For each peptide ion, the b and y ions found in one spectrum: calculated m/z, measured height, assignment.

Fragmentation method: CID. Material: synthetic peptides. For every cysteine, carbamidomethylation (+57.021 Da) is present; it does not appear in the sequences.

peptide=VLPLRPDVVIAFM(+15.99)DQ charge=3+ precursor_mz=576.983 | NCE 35
989.614 | 0.040 (b9+);
890.546 | 0.010 (b8+);
791.937 | 0.180 (b14++);
791.477 | 0.140 (b7+);
758.895 | 1.000 (y13++);
740.328 | 0.060 (y6+);
734.423 | 0.120 (b13++);
710.369 | 0.020 (y12++);
660.906 | 0.060 (b12++);
653.827 | 0.030 (y11++);
627.244 | 0.110 (y5+);
587.371 | 0.050 (b11++);
556.207 | 0.330 (y4+);
551.853 | 0.310 (b10++);
495.311 | 0.080 (b9++);
445.777 | 0.050 (b8++);
423.297 | 0.010 (b4+);
409.139 | 0.050 (y3+);
310.213 | 0.020 (b3+);
262.103 | 0.040 (y2+);
213.160 | 0.060 (b2+)

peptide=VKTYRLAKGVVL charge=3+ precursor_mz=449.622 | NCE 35
832.504 | 0.020 (b7+);
624.395 | 0.160 (y11++);
608.382 | 0.460 (b11++);
586.392 | 0.020 (y6+);
560.348 | 1.000 (y10++);
558.848 | 0.210 (b10++);
515.355 | 0.010 (y5+);
509.824 | 0.090 (y9++);
480.803 | 0.140 (b8++);
428.292 | 0.100 (y8++);
416.756 | 0.130 (b7++);
350.242 | 0.010 (y7++);
329.218 | 0.020 (b3+);
231.170 | 0.030 (y2+);
228.171 | 0.090 (b2+);
132.102 | 0.020 (y1+)

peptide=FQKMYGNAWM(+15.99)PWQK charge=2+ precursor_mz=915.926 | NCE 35
1684.740 | 0.030 (b13+);
1556.681 | 0.150 (b12+);
1555.719 | 0.110 (y12+);
1427.624 | 0.450 (y11+);
1370.602 | 0.010 (b11+);
1296.583 | 0.560 (y10+);
1273.549 | 0.610 (b10+);
1133.520 | 0.620 (y9+);
1126.514 | 0.230 (b9+);
1076.498 | 0.150 (y8+);
962.455 | 0.220 (y7+);
940.435 | 0.120 (b8+);
891.418 | 0.390 (y6+);
869.397 | 0.120 (b7+);
842.874 | 0.150 (b13++);
778.844 | 0.690 (b12++);
755.354 | 0.080 (b6+);
714.315 | 0.030 (y11++);
705.339 | 0.300 (y5+);
698.333 | 0.280 (b5+);
648.795 | 0.010 (y10++);
637.278 | 0.020 (b10++);
567.263 | 0.030 (y9++);
563.761 | 0.010 (b9++);
558.303 | 1.000 (y4+);
538.753 | 0.020 (y8++);
535.270 | 0.320 (b4+);
481.731 | 0.010 (y7++);
470.721 | 0.040 (b8++);
461.251 | 0.080 (y3+);
435.202 | 0.010 (b7++);
404.229 | 0.070 (b3+);
276.134 | 0.070 (b2+);
275.171 | 0.030 (y2+)

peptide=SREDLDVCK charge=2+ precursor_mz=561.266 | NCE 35
975.420 | 0.250 (b8+);
878.392 | 0.050 (y7+);
815.389 | 0.490 (b7+);
749.350 | 0.030 (y6+);
716.321 | 1.000 (b6+);
634.323 | 0.190 (y5+);
601.294 | 0.060 (b5+);
521.239 | 0.060 (y4+);
517.750 | 0.020 (y8++);
488.210 | 0.270 (b4+);
408.198 | 0.050 (b7++);
406.212 | 0.530 (y3+);
373.183 | 0.010 (b3+);
358.664 | 0.010 (b6++);
307.143 | 0.230 (y2+);
244.140 | 0.020 (b2+)